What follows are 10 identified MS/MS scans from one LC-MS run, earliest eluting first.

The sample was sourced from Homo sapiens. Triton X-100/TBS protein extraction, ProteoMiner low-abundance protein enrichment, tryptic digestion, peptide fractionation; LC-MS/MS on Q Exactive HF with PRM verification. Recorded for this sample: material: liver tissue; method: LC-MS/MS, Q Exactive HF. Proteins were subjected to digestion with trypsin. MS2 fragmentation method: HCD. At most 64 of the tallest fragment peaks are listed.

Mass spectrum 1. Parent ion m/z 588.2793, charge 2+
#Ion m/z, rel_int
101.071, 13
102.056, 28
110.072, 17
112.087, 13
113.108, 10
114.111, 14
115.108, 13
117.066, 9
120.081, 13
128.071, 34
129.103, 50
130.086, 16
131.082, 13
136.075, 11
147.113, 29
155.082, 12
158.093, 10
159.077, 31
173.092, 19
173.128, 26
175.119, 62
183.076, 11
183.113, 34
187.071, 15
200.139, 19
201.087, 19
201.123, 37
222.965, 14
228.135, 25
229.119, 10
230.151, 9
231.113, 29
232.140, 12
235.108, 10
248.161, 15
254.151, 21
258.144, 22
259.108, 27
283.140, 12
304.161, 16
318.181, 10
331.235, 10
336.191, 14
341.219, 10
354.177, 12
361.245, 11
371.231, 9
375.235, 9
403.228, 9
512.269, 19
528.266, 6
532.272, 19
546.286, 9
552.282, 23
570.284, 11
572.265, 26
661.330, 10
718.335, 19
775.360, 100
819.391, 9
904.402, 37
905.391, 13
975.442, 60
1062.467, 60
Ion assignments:
175.119 y1
304.161 y2
403.228 y3
532.272 y4
718.335 y6
775.360 y7
904.402 y8
975.442 y9
1062.467 y10
201.123 b2
158.093 y1-NH3
183.113 b2-H2O
254.151 b3-H2O
173.128 a2
102.056 imm. E
112.087 imm. R-NH3
Shortlist:
  ISAEGGEQ[+0.9840]VER, probability 0.99

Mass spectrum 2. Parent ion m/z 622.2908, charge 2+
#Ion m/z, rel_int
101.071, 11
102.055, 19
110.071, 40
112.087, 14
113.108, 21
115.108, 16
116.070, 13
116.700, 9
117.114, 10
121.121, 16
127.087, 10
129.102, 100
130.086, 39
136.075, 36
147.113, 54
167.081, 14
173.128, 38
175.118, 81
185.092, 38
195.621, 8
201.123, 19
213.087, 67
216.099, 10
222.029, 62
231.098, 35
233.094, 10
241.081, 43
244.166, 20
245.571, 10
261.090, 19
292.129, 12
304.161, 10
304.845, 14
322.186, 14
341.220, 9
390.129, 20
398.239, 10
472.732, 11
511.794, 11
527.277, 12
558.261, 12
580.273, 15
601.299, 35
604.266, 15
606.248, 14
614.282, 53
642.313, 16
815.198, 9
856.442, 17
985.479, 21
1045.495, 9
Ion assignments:
147.113 y1
244.166 y2
341.220 y3
398.239 y4
527.277 y5
642.313 y6
856.442 y8
985.479 y9
129.102 y1-H2O
130.086 y1-NH3
241.081 b2-H2O
102.055 a1
231.098 a2
Shortlist:
  [+42.0106]-SEETLDEGPPK, probability 0.99

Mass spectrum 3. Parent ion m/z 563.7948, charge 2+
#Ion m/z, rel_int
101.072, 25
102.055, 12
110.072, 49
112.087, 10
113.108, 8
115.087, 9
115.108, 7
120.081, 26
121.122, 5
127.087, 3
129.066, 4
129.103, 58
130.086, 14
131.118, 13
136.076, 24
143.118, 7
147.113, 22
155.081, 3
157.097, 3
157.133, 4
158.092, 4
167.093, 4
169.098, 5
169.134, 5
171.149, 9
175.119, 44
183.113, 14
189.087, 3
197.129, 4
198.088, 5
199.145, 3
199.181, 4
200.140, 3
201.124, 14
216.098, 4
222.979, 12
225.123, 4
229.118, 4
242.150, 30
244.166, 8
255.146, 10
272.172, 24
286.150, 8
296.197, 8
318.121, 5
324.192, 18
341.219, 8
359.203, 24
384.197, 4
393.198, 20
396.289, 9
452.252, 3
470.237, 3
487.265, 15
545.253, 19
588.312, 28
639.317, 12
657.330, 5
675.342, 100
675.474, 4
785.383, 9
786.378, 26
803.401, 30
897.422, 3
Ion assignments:
175.119 y1
272.172 y2
359.203 y3
487.265 y4
588.312 y5
675.342 y6
803.401 y7
324.192 b3
452.252 b4
158.092 y1-NH3
255.146 y2-NH3
470.237 y4-NH3
657.330 y6-H2O
785.383 y7-H2O
786.378 y7-NH3
393.198 y7-H2O^2
183.113 a2
296.197 a3
189.087 int(ST)
198.088 int(QS-H2O)
216.098 int(QS)
242.150 int(LQ)
341.219 int(VLQ)
101.072 imm. Q
112.087 imm. R-NH3
Shortlist:
  [-17.0265]-QVLQSTQSPR, probability 0.99

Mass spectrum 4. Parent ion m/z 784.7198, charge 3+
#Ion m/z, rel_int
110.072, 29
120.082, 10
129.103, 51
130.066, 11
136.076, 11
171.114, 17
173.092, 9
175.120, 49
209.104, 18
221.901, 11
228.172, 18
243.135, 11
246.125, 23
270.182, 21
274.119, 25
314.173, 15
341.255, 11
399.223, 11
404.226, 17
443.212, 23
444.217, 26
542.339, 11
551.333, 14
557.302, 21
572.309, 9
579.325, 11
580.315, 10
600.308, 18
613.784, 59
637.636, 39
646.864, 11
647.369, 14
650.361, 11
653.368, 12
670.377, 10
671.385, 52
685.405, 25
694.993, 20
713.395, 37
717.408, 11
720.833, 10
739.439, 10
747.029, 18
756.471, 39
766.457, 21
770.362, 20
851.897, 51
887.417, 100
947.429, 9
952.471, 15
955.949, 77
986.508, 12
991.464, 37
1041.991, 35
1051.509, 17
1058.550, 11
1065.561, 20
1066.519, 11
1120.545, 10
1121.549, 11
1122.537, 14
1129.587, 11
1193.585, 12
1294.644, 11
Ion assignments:
175.120 y1
580.315 y4
1066.519 y8
613.784 y9^2
720.833 y11^2
770.362 y12^2
851.897 y13^2
887.417 y14^2
955.949 y15^2
991.464 y16^2
1041.991 y17^2
694.993 y17^3
747.029 y19^3
171.114 b2
270.182 b3
579.325 b6
650.361 b7
947.429 y15-NH3^2
551.333 a6
173.092 int(TA)
209.104 int(AH)
243.135 int(EI)
314.173 int(VVD)
110.072 imm. H
136.076 imm. Y
Shortlist:
  LGVTAHAYVVDC[+57.0215]SNREEIYR, probability 0.99

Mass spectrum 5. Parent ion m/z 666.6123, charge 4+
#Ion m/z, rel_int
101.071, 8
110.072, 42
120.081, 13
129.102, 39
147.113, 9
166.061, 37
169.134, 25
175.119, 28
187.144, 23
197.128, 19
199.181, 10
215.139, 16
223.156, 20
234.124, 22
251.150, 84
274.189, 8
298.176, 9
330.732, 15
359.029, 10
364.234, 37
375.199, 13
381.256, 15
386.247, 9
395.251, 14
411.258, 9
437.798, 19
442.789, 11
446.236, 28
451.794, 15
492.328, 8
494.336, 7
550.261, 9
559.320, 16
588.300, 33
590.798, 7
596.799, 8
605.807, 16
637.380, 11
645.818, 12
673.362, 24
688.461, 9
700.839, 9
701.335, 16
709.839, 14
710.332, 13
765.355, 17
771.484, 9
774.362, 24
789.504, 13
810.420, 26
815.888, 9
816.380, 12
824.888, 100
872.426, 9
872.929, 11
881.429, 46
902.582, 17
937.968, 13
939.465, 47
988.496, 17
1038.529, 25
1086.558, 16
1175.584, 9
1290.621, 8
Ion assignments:
175.119 y1
375.199 y3
446.236 y4
559.320 y5
673.362 y6
810.420 y7
939.465 y8
1038.529 y9
1175.584 y10
588.300 y10^2
1290.621 y11
645.818 y11^2
709.839 y12^2
774.362 y13^2
824.888 y14^2
550.261 y14^3
881.429 y15^2
937.968 y16^2
988.496 y17^2
1086.558 y19^2
251.150 b2
364.234 b3
492.328 b4
789.504 b7
395.251 b7^2
902.582 b8
451.794 b8^2
700.839 y12-H2O^2
701.335 y12-NH3^2
765.355 y13-H2O^2
815.888 y14-H2O^2
816.380 y14-NH3^2
872.426 y15-H2O^2
771.484 b7-H2O
386.247 b7-H2O^2
442.789 b8-H2O^2
223.156 a2
169.134 int(PV-CO)
187.144 int(TL-CO)
197.128 int(PV)
215.139 int(TL)
298.176 int(PVT)
411.258 int(PVTL)
101.071 imm. Q
110.072 imm. H
872.929 y15-H2O^2 iso1
Shortlist:
  IHLKPVTLLTEQDHVEHNLAAER, probability 0.99

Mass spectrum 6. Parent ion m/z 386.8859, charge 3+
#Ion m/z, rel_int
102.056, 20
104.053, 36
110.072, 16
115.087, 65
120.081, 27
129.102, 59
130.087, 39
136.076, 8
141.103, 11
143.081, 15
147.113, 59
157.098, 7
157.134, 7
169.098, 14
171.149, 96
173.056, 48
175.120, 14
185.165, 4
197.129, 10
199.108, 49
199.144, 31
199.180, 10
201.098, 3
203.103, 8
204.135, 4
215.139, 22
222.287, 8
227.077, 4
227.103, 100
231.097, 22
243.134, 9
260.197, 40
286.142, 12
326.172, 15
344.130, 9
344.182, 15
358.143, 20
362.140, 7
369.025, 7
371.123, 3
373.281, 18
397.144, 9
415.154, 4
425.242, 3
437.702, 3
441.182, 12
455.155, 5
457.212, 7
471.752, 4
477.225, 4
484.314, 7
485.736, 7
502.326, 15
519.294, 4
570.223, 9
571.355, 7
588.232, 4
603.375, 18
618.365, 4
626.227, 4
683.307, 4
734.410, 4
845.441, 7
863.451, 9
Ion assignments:
147.113 y1
260.197 y2
373.281 y3
502.326 y4
603.375 y5
734.410 y6
863.451 y7
199.144 b2
425.242 b4
129.102 y1-H2O
130.087 y1-NH3
484.314 y4-H2O
845.441 y7-H2O
471.752 y8-H2O^2
171.149 a2
326.172 int(VPE)
344.130 int(EMT-H2O)
344.182 int(TEI)
358.143 int(PEM)
362.140 int(EMT)
457.212 int(VPEM)
588.232 int(PEMTE)
102.056 imm. E
104.053 imm. M
Shortlist:
  VVPEMTEILK, probability 0.99

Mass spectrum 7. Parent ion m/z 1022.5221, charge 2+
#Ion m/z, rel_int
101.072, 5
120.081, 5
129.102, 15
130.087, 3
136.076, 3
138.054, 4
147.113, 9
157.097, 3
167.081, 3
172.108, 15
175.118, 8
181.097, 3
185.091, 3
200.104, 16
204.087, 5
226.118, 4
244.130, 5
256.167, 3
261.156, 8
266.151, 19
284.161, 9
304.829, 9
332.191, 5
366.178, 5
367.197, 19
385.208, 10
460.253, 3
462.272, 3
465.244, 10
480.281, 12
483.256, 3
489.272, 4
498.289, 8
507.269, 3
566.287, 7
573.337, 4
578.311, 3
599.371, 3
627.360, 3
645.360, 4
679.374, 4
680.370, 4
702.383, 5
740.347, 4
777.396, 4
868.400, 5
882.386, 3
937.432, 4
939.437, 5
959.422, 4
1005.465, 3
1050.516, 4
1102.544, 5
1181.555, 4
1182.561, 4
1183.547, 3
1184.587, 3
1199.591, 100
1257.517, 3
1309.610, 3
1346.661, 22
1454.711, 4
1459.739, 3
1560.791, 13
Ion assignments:
147.113 y1
261.156 y2
332.191 y3
460.253 y4
573.337 y5
702.383 y6
1102.544 y10
1199.591 y11
1346.661 y12
1459.739 y13
1560.791 y14
483.256 b5
129.102 y1-H2O
130.087 y1-NH3
244.130 y2-NH3
1182.561 y11-NH3
366.178 b4-H2O
465.244 b5-H2O
566.287 b6-H2O
679.374 b7-H2O
680.370 b7-NH3
157.097 int(PS-CO)
167.081 int(PS-H2O)
172.108 int(QA-CO)
185.091 int(PS)
200.104 int(QA)
101.072 imm. Q
120.081 imm. F
Shortlist:
  ANPTVTLFPPSSEELQANK isolated at M+1, probability 0.90

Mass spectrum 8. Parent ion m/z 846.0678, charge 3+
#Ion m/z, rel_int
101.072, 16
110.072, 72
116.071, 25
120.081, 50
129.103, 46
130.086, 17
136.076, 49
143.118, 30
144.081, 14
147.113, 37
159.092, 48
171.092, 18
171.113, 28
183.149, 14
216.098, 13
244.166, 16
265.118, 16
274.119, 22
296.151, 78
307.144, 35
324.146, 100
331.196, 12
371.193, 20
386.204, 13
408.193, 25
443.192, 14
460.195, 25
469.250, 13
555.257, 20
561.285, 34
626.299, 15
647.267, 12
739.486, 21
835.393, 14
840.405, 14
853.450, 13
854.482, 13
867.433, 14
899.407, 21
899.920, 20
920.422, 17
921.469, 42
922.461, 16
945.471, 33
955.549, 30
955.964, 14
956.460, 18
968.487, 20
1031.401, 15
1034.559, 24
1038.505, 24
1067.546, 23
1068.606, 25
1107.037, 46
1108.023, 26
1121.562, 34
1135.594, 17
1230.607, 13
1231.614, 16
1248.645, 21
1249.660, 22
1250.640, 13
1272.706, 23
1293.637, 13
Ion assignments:
147.113 y1
307.144 y2
408.193 y3
555.257 y4
626.299 y5
867.433 y8
1293.637 y12
945.471 y17^2
1038.505 y19^2
1107.037 y20^2
324.146 b2
647.267 b5
835.393 b14^2
899.407 b16^2
955.964 b17^2
129.103 y1-H2O
130.086 y1-NH3
443.192 b3-H2O
296.151 a2
840.405 precursor-NH3^3
143.118 int(GL-CO)
171.113 int(GL)
371.193 int(LEAG)
110.072 imm. H
120.081 imm. F
159.092 imm. W
956.460 b17^2 iso1
Shortlist:
  HWHADLRPDDSPLEAGLAFTC[+57.0215]K, probability 0.90

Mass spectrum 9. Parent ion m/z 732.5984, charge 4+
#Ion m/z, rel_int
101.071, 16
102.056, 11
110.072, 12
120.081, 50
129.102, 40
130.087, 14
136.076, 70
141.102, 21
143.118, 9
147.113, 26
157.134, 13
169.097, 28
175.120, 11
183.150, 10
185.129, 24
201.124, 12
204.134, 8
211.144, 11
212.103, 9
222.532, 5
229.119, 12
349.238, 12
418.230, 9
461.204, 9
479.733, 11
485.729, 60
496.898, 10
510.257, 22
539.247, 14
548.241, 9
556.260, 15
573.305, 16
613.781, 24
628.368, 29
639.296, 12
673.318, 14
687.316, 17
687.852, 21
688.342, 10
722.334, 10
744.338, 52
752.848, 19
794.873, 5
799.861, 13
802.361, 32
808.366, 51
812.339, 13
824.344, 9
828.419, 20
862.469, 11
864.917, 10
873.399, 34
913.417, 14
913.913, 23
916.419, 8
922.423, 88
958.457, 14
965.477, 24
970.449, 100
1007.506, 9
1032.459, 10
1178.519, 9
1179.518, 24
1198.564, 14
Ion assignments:
147.113 y1
510.257 y4
639.296 y5
802.361 y6
873.399 y7
970.449 y8
485.729 y8^2
1198.564 y10
573.305 b5
828.419 b8
965.477 b9
613.781 b11^2
687.316 b12^2
744.338 b13^2
808.366 b14^2
539.247 b14^3
864.917 b15^2
922.423 b16^2
129.102 y1-H2O
130.087 y1-NH3
799.861 b14-NH3^2
913.913 b16-NH3^2
141.102 int(PA-CO)
169.097 int(PA)
183.150 int(LP-CO)
201.124 int(LD-CO)
211.144 int(LP)
229.119 int(LD)
461.204 int(PAYE)
101.071 imm. Q
102.056 imm. E
110.072 imm. H
120.081 imm. F
136.076 imm. Y
Shortlist:
  STDRLPSAHTC[+57.0215]FNQLDLPAYESFEK isolated at M+1, probability 0.90

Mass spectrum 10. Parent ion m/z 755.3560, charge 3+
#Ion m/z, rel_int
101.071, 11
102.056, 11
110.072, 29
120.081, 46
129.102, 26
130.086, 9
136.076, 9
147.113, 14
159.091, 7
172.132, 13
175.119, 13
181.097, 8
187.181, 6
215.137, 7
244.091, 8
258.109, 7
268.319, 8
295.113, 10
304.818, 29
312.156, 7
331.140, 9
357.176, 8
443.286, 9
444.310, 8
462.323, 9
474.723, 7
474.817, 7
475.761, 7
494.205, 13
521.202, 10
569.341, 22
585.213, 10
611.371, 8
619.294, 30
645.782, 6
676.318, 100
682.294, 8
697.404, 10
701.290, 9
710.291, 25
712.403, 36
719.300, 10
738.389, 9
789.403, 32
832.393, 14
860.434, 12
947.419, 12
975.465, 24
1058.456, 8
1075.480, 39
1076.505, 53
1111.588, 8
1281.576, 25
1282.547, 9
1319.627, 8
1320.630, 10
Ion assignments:
175.119 y1
619.294 y5
676.318 y6
789.403 y7
860.434 y8
975.465 y9
1076.505 y10
295.113 b2
521.202 b4
719.300 b6
832.393 b7
947.419 b8
1075.480 b9
701.290 b6-H2O
1058.456 b9-NH3
215.137 int(TL)
244.091 int(DQ)
357.176 int(LDQ)
101.071 imm. Q
102.056 imm. E
110.072 imm. H
Shortlist:
  [+43.0058]-NHPEPTLDQLTDALGGNLC[+57.0215]R, probability 0.90